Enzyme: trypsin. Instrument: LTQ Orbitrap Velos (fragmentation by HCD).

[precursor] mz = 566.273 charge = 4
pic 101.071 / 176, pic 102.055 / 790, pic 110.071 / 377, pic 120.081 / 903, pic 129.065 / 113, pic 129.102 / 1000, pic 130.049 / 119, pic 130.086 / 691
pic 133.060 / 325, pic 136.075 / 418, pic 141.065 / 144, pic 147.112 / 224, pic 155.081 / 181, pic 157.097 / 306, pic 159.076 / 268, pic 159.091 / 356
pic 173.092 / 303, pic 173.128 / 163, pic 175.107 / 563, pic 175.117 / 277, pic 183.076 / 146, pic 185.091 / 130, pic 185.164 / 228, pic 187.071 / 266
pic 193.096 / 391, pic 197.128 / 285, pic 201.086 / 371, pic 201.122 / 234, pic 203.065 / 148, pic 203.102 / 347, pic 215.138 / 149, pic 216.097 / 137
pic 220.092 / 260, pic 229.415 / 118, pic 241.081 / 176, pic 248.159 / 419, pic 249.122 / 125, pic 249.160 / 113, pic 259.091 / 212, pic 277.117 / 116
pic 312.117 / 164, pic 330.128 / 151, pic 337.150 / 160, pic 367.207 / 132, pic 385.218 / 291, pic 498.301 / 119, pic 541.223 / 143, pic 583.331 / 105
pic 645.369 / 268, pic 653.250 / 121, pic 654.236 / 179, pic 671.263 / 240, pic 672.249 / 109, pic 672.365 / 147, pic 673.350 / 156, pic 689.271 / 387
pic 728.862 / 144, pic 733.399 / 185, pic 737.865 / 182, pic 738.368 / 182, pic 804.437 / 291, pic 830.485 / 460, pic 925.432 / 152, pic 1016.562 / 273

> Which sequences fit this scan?
TTGEENGVEAEEWGKFLHTK
Reliability: 99%

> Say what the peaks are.
ion	m/z
imm E	102.055
imm H	110.071
imm F	120.081
y1-H2O	129.102
y1-NH3	130.086
internal TG-H2O	141.065
y1	147.112
internal GV	157.097
internal TG	159.076
imm W	159.091
internal EA-CO	173.092
a2	175.107
internal EA-H2O	183.076
b2-H2O	185.091
internal GE	187.071
internal EA	201.086
b2	203.102
internal EE-H2O	241.081
y2	248.159
internal EE	259.091
internal EAE-H2O	312.117
internal EAE	330.128
y3-H2O	367.207
y3	385.218
y4	498.301
y5	645.369
b7-H2O	671.263
b7-NH3	672.249
y11 2+	673.350
b7	689.271
y12-H2O 2+	728.862
y12 2+	737.865
y12 2+ isotope	738.368
y7	830.485
y8	1016.562

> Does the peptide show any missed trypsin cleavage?
Missed sites: 1, after K15.

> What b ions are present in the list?
b2 and b7.

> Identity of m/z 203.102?
m/z 203.102 is due to b2, that is, the first 2 residues (TT), charge 1+.

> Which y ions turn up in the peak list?
y1, y2, y3, y4, y5, y7, y8, y11 and y12.